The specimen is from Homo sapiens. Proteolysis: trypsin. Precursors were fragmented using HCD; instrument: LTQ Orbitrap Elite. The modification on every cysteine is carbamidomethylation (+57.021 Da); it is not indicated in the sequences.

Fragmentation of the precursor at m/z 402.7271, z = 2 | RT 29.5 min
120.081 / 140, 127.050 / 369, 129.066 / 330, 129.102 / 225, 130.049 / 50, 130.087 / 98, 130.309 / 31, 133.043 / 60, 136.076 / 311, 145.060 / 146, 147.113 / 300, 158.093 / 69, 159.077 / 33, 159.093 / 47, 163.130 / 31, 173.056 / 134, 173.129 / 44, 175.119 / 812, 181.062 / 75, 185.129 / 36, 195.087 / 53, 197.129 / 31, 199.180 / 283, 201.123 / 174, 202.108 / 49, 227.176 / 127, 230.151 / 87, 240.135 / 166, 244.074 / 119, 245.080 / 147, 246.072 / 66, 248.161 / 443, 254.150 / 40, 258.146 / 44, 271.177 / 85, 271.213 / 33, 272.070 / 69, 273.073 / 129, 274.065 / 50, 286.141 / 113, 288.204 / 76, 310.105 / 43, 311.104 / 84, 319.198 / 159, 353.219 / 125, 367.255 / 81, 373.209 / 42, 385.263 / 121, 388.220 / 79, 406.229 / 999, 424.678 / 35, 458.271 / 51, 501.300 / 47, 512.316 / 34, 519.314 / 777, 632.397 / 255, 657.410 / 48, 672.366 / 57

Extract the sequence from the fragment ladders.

With m/z 402.7271 and charge 2+, the precursor has a neutral mass of 803.440 Da.

y series, read from the C-terminus, beginning at water plus a proton (19.018):
y1 147.113: +128.095 = K
y2 248.161: +101.048 = T
y3 319.198: +71.037 = A
y4 406.229: +87.031 = S
y5 519.314: +113.085 = L/I
y6 632.397: +113.083 = L/I
Whole peptide (MH+) minus the last y ion: 172.05 = possibly D + G

b-ion ladder, read starting at the N-terminus, from a single proton (1.007):
b2 173.056: +172.049 = possibly D + G
b3 286.141: +113.085 = L/I

Result: <172.049>LLSATK, incomplete where a mass is shown. I and L are not distinguished.

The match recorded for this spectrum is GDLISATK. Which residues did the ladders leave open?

GD weighs 172.048, for the gap of 172.049.
Calculated mass 803.439 Da; observed 803.440 Da.

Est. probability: 0.99
Peak identities: 129.102: y1-H2O | 130.087: y1-NH3 | 145.060: a2 | 147.113: y1 | 159.077: int(SA) | 173.056: b2 | 173.129: int(IS-CO) | 199.180: int(LI-CO) | 201.123: int(IS) | 227.176: int(LI) | 230.151: y2-H2O | 248.161: y2 | 258.146: a3 | 286.141: b3 | 319.198: y3 | 373.209: int(ISAT) | 388.220: y4-H2O | 406.229: y4 | 501.300: y5-H2O | 519.314: y5 | 632.397: y6